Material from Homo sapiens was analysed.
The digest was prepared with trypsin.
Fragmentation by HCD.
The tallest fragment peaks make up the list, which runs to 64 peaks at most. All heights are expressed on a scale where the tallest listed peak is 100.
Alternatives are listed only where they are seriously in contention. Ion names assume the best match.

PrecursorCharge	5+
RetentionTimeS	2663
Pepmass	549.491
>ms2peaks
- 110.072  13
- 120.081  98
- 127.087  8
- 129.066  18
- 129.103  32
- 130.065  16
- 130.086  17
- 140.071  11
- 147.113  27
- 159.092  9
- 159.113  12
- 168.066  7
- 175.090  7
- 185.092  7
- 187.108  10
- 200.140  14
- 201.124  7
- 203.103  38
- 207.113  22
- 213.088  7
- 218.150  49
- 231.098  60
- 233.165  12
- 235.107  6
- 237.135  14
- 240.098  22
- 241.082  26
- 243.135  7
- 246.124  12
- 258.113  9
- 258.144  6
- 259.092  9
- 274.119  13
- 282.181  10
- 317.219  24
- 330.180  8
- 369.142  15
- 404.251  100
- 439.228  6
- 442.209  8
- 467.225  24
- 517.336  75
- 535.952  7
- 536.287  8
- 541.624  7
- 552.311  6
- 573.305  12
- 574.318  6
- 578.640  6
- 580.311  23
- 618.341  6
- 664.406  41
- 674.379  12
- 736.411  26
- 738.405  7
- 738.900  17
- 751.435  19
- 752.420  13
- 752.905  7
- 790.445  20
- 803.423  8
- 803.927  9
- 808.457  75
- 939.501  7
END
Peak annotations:
147.113: y1
218.150: y2
317.219: y3
159.113: y3 2+
404.251: y4
517.336: y5
664.406: y6
751.435: y7
808.457: y8
939.501: y9
231.098: b2
467.225: b4
580.311: b5
736.411: b6
674.379: b11 2+
738.900: b12 2+
803.423: b13 2+
535.952: b13 3+
578.640: b14 3+
129.103: y1-H2O
130.086: y1-NH3
200.140: y2-H2O
201.124: y2-NH3
790.445: y8-H2O
213.088: b2-H2O
203.103: a2
439.228: a4
552.311: a5
187.108: int SV
207.113: int SF-CO
235.107: int SF
237.135: int VH
241.082: int EE-H2O
243.135: int IE
246.124: int SW-CO
258.144: int SVA
259.092: int EE
274.119: int SW
110.072: imm(H)
120.081: imm(F)
159.092: imm(W)
536.287: b13 3+ M+1
803.927: b13 2+ M+1
Best candidate: TEVHIRPKSWIEEQAMGSFLSVAK [almost certain]
Modifications: none; Chemical formula: C123H195N33O36S; Organism: Homo sapiens